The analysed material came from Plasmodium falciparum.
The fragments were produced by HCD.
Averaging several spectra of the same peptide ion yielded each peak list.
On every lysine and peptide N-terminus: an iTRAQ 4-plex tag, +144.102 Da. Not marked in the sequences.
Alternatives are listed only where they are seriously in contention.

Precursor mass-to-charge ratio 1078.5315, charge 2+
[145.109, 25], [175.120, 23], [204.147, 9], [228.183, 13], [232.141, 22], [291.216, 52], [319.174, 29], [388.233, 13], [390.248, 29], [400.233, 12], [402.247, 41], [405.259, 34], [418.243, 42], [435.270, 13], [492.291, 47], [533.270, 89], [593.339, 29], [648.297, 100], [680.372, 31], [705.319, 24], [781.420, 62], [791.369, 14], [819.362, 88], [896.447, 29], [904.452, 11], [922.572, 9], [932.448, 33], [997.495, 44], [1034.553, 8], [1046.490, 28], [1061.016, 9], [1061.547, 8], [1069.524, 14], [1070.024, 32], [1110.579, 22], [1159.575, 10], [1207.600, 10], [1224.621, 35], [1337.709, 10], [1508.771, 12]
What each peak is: 291.216 y(1) +K, 405.259 y(2) +N, 492.291 y(3) +S, 593.339 y(4) +T, 680.372 y(5) +S, 781.420 y(6) +T, 896.447 y(7) +D, 997.495 y(8) +T, 1110.579 y(9) +L, 1224.621 y(10) +N, 1337.709 y(11) +I, 1508.771 y(13) +GN, 232.141 b(1) +S, 319.174 b(2) +S, 418.243 b(3) +V, 533.270 b(4) +D, 648.297 b(5) +D, 705.319 b(6) +G, 819.362 b(7) +N, 932.448 b(8) +I, 1046.490 b(9) +N, 1159.575 b(10) +L, 388.233 y(2)-NH3, 1207.600 y(10)-NH3, 400.233 b(3)-H2O, 204.147 a(1), 390.248 a(3), 791.369 a(7), 904.452 a(8), 1069.524 precursor-H2O(2+), 1070.024 precursor-NH3(2+), 145.109 whole tag
Leading candidate: SSVDDGNINLTDTSTSNK
Posterior probability: 99%
Elemental formula: C81[13C]6H146N24[15N]2O37